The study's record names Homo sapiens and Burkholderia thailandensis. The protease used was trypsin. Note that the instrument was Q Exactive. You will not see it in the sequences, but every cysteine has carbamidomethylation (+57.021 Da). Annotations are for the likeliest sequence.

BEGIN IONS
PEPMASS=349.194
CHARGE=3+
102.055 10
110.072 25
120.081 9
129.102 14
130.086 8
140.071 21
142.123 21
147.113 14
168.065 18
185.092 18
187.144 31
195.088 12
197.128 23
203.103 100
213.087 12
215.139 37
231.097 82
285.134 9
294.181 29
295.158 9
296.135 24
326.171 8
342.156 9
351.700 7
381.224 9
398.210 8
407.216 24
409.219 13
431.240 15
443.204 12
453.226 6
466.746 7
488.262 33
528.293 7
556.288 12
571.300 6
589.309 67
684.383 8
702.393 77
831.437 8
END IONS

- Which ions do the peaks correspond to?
  147.113 (y1); 294.181 (y2); 431.240 (y3); 488.262 (y4); 589.309 (y5); 295.158 (y5^2+); 702.393 (y6); 351.700 (y6^2+); 831.437 (y7); 466.746 (y8^2+); 215.139 (b2); 129.102 (y1-18); 130.086 (y1-17); 571.300 (y5-18); 684.383 (y6-18); 407.216 (y7-18^2+); 197.128 (b2-18); 326.171 (b3-18); 187.144 (a2); 195.088 (int GH); 203.103 (int TE-28); 213.087 (int TE-18); 231.097 (int TE); 285.134 (int HF); 296.135 (int TGH); 342.156 (int GHF); 409.219 (int LTGH); 443.204 (int TGHF); 102.055 (imm. E); 110.072 (imm. H); 120.081 (imm. F)

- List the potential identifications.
  ITELTGHFK, near certain, 99%